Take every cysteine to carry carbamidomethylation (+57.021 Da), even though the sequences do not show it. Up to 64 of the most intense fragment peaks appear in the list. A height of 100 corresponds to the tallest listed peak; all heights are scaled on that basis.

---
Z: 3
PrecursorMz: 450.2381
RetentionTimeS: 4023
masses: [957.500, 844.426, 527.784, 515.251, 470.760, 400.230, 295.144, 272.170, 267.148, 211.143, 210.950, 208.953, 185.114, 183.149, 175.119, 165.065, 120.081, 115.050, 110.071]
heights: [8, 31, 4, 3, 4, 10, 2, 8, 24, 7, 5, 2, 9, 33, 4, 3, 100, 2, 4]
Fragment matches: {"120.081": "Imm-F", "175.119": "y1", "183.149": "int(PI-CO)", "211.143": "int(PI)", "267.148": "a2", "272.170": "y2", "295.144": "b2", "400.230": "y3", "515.251": "y4", "527.784": "y8++", "844.426": "y6", "957.500": "y7"}
Suggested sequence: FFPISK[GG]DQPR
Confidence: 0.99
Could also be: none
Chemical formula: C62H93N17O17
Monoisotopic mass: 1347.6935 Da
Error: -0.8 ppm
Intensity explained: 89%
Cleavages seen: 7 of 9
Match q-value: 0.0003
Species: Homo sapiens
Observed mass: 1347.692 Da

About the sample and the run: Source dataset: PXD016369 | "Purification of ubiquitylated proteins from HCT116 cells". The origin of the sample is Homo sapiens. Experimental condition: strain: HCT116; material: cells; health: colon carcinoma; treatment: untreated; dose: 0 M; time: 0 min; extract: di-Gly peptide enrichment of TUBE-captured ubiquitylated proteins. The enzyme used for digestion was trypsin. The spectra were recorded on Q Exactive.